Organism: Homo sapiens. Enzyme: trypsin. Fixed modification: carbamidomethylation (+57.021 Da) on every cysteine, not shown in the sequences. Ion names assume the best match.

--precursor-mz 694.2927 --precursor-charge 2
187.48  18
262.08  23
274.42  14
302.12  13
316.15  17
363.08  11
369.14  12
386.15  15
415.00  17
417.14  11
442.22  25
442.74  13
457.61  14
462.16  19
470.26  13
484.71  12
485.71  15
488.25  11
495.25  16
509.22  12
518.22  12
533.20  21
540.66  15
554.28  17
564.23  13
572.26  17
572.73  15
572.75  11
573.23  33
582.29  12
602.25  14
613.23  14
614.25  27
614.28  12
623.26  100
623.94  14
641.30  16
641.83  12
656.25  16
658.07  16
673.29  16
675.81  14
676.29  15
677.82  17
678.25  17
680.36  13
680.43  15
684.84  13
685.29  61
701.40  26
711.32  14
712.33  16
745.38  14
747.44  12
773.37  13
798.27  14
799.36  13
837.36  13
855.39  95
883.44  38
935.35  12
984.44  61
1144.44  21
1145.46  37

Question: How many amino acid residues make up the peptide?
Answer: Length: 14 residues.

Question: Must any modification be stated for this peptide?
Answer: No modification to report.

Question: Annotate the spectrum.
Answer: y5 at 495.25; y6 +S at 582.29; y7 +E at 711.32; y9 +GS at 855.39; y10 +E at 984.44; y11 +C at 1144.44; y11^2+ at 572.73; y12^2+ +T at 623.26; b5 at 533.20; y9-18 at 837.36; y11-17^2+ at 564.23; y12-18^2+ at 614.25; b4-18 at 386.15; precursor-18^2+ at 685.29; internal ATCE at 462.16

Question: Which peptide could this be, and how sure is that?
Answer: AATCEGSESSGFGK
Confidence in the match: confident
Also possible: none

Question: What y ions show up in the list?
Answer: y5, y6, y7, y9, y10, y11 and y12.